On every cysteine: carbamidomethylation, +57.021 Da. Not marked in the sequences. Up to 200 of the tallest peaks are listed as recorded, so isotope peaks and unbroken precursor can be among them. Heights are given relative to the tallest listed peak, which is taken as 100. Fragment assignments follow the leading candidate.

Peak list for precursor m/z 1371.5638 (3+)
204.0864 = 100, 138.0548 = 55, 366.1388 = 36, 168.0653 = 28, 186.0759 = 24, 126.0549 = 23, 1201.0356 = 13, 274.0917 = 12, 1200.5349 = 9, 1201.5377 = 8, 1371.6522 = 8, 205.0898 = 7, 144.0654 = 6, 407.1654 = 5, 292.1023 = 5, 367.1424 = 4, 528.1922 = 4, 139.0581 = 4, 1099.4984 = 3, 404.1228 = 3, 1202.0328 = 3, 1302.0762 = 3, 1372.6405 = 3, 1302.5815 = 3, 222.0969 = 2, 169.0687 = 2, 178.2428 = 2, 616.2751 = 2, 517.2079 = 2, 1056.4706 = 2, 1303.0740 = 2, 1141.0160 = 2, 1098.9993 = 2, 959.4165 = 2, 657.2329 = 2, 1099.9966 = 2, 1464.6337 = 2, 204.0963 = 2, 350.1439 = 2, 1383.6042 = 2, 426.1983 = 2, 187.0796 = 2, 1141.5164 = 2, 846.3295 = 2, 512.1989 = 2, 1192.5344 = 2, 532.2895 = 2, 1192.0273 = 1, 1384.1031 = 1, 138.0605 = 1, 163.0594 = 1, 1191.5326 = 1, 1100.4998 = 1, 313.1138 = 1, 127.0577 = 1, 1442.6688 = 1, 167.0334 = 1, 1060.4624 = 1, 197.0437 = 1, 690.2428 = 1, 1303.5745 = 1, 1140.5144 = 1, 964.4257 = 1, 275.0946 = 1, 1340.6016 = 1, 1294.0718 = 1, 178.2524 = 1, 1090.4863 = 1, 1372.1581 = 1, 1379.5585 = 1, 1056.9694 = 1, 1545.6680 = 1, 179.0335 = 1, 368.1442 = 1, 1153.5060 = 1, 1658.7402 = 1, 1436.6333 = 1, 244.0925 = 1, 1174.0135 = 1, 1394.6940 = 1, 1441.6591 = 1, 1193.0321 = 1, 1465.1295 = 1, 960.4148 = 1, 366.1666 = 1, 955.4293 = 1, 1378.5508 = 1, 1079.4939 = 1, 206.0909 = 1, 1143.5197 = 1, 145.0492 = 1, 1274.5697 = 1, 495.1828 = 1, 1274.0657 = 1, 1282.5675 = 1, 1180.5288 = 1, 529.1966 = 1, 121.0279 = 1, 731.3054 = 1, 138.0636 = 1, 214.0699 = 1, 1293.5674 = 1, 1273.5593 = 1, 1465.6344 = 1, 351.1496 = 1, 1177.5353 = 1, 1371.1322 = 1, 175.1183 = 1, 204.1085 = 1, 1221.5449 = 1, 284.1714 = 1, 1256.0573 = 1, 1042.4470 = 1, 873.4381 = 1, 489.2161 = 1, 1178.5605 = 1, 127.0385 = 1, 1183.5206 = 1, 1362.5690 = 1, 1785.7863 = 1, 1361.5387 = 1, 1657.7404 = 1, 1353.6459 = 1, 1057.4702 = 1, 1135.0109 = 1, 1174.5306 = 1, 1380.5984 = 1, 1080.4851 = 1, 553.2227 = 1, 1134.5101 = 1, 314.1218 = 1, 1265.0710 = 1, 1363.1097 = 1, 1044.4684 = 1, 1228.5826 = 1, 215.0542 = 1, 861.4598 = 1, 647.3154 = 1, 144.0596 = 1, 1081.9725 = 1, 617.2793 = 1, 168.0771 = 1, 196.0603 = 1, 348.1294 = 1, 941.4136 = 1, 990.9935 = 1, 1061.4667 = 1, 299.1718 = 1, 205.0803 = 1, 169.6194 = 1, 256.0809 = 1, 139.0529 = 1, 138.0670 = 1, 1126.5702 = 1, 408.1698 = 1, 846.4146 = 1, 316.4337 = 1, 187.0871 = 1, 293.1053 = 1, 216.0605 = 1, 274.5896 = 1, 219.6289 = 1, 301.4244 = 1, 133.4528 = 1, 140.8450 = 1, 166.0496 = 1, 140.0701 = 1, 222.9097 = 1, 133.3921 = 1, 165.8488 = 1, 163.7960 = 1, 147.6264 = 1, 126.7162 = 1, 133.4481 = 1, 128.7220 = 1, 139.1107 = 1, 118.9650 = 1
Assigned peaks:
204.0864	HexNAc oxonium
138.0548	HexNAc fragment oxonium
366.1388	HexHexNAc oxonium
168.0653	HexNAc-2H2O oxonium
186.0759	HexNAc-H2O oxonium
1201.0356	Y1 2+ M+1
1200.5349	Y1 2+
1201.5377	Y1 2+ M+2
144.0654	HexNAc fragment oxonium
367.1424	HexHexNAc oxonium M+1
528.1922	Hex2HexNAc oxonium
1099.4984	Y0 2+ M+1
404.1228	b3
1202.0328	Y1 2+ M+3
1302.0762	Y2 2+
1302.5815	Y2 2+ M+1
169.0687	HexNAc-2H2O oxonium M+1
616.2751	b5
517.2079	b4
1303.0740	Y2 2+ M+2
1098.9993	Y0 2+
959.4165	b8
1099.9966	Y0 2+ M+2
187.0796	HexNAc-H2O oxonium M+1
846.3295	b7
512.1989	HexHexNAcFuc oxonium
532.2895	y4
1100.4998	Y0 2+ M+3
1060.4624	b9
1303.5745	Y2 2+ M+3
368.1442	HexHexNAc oxonium M+2
960.4148	b8 M+1
529.1966	Hex2HexNAc oxonium M+1
489.2161	a4
617.2793	b5 M+1
1061.4667	b9 M+1
Best hit: DQCIVDDITYNVNDTFHK with an N-glycan of about 1915 Da, composition not settled, taking the precursor as the M+1 isotope peak
Certainty: 90%
Measured neutral mass: 4111.670 Da

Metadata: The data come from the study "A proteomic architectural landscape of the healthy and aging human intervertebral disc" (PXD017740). The sample was sourced from Homo sapiens. The peptides come from proteins digested with trypsin. How were the spectra acquired? On Orbitrap Fusion Lumos, using HCD.